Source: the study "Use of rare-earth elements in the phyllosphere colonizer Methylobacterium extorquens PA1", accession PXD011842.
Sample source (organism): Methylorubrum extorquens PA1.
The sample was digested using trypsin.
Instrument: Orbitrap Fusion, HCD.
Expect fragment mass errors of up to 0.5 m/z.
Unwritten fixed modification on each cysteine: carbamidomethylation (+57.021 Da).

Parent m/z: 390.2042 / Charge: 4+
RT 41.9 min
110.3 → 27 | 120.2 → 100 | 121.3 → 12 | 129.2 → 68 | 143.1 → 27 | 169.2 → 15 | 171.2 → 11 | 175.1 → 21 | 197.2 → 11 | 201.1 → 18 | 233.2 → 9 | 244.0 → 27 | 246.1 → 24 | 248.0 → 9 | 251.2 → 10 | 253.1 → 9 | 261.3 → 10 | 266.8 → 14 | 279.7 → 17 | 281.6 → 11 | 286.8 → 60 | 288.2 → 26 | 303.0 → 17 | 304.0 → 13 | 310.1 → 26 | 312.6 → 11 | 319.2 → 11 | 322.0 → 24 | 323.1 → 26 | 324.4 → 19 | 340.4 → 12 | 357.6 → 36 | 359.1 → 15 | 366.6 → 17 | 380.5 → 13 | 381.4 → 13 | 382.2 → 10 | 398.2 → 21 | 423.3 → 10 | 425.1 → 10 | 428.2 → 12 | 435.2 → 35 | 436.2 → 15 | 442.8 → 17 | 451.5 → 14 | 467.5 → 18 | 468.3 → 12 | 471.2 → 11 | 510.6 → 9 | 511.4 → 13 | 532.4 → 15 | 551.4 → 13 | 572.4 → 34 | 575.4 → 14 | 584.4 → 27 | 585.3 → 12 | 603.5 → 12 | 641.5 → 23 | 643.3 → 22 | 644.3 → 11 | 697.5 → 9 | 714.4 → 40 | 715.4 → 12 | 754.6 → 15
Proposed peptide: FLRDAAGIAAHMER
Match confidence: very high, 99%
Next best: none close
Error: -0.3 ppm
Matched intensity: 34%
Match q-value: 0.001
Neutral mass: 1556.788 Da
Order not fixed by the main ion series: F1-L2, R3-D4, G7-I8, M12-E13
Ions assigned:
- imm(H), 110.3
- imm(F), 120.2
- y1, 175.1
- a2, 233.2
- b2, 261.3
- b4++, 266.8
- y4++, 286.8
- y3, 435.2
- y8++, 442.8
- b4, 532.4
- y4, 572.4
- y5, 643.3
- y5 iso1, 644.3
- y6, 714.4
- y6 iso1, 715.4